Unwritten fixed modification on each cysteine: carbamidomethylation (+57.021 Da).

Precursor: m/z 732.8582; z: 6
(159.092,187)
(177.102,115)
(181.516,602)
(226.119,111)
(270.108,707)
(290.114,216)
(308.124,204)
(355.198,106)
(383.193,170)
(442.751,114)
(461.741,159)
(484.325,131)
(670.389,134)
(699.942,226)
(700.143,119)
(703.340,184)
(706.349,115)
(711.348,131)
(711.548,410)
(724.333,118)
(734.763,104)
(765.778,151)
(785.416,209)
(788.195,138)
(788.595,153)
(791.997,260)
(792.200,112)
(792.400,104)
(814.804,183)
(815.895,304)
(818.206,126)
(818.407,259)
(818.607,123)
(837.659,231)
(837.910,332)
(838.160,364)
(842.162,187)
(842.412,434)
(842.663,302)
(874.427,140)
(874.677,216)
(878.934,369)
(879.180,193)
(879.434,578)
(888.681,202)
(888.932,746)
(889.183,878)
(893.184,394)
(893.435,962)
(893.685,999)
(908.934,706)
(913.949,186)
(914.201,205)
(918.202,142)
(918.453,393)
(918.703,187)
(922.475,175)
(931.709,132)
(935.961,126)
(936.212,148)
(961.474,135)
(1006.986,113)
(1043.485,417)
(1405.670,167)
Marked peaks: y(4)+ 484.325; y(6)+ +AD 670.389; y(7)+ +D 785.416; y(8)+ +H 922.475; y(8)++ 461.741; y(15)++ 878.934; b(3)+ +GSY 308.124; b(7)+ 724.333; b(3)-H2O+ 290.114; y(15)++ 13C 879.434
Suggested sequence: GSYMITAVGFGSAACINKELVEEAHPYCTTIVHDADLVPR
Conf.: possible, 60%

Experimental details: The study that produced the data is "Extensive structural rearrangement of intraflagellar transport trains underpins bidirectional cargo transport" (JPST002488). The biological material was derived from Chlamydomonas reinhardtii. Deciliated cilia cross-linked in situ with 1 mM DSSO, acetone precipitated, reduced, alkylated, digested with trypsin/LysC, C18 desalted, fractionated by Superdex 30 size exclusion chromatography; Orbitrap Eclipse LC-MS with FAIMS at several compensation voltages. Experimental condition: strain: CC-4422 (dhc1b-3, mt+); genotype: dhc1b-3 temperature-sensitive dynein-2 heavy chain mutant; material: cilia; treatment: 34 °C for 10 hours, in situ DSSO cross-linking; medium: Tris-acetate-phosphate (TAP); extract: DSSO cross-linked peptides, size exclusion chromatography fraction; fraction: SEC B2. enzyme=trypsin. Note that the instrument was Orbitrap Eclipse.